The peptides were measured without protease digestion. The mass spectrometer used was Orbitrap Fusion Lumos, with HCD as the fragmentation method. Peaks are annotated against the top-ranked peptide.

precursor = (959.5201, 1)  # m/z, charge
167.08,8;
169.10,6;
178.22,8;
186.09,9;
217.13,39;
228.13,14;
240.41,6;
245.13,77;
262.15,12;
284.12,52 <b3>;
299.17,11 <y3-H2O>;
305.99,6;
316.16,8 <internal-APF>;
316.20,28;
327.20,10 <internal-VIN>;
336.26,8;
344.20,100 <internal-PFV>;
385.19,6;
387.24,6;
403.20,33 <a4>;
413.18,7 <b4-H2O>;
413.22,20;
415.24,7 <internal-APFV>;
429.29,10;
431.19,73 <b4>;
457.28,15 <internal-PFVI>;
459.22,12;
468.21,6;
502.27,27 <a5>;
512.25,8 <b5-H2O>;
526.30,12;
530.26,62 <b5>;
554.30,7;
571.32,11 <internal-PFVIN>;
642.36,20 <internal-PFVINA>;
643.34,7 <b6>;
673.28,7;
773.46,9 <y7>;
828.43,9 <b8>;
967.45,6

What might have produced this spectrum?
DAPFVINAI - 99%

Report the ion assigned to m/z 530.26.
The identity of the m/z 530.26 peak is b5: the first 5 residues (DAPFV), charge 1+.